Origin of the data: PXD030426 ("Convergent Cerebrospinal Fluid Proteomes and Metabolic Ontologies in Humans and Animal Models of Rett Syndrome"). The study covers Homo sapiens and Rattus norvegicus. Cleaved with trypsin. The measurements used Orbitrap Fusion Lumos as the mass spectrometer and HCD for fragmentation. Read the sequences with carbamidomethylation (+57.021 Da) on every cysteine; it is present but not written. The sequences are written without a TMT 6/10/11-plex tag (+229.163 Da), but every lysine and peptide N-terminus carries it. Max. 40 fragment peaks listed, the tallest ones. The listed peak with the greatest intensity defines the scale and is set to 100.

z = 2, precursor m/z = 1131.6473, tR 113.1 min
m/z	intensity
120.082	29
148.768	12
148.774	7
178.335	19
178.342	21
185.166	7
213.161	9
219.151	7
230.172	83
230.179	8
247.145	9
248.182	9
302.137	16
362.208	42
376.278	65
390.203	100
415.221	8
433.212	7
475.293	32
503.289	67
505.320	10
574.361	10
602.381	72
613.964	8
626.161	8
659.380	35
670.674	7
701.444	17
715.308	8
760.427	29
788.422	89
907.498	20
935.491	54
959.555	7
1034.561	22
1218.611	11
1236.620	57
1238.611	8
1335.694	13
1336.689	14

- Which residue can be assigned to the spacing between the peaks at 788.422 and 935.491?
  The distance between the peaks is 147.069, which fits the residue mass of phenylalanine (F), 147.068.

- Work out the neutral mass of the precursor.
  2261.280 Da; that is (m/z − 1.00728) times 2.

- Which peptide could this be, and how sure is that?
  CLVGEFVSDVLLVPEK
How sure: 99%

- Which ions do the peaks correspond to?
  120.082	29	imm(F)
148.768	12	?
148.774	7	?
178.335	19	?
178.342	21	?
185.166	7	int. LV-28
213.161	9	int. LV
219.151	7	int. FV-28
230.172	83	tag ion
230.179	8	?
247.145	9	int. FV
248.182	9	?
302.137	16	int. VSD
362.208	42	a1
376.278	65	y1
390.203	100	b1
415.221	8	int. SDVL
433.212	7	int. VGEF
475.293	32	a2
503.289	67	b2
505.320	10	y2
574.361	10	a3
602.381	72	y3
613.964	8	?
626.161	8	?
659.380	35	b4
670.674	7	?
701.444	17	y4
715.308	8	?
760.427	29	a5
788.422	89	b5
907.498	20	a6
935.491	54	b6
959.555	7	?
1034.561	22	b7
1218.611	11	b9-18
1236.620	57	b9
1238.611	8	?
1335.694	13	b10
1336.689	14	b10 13C

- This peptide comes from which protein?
  Amyloid beta precursor like protein 2 (APLP2, Q06481, Homo sapiens), residues 133 to 148.

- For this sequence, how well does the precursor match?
  From the calculated m/z, 1131.6446, an error of +2.4 ppm follows.

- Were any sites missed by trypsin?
  None present.

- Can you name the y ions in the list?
  y1, y2, y3 and y4.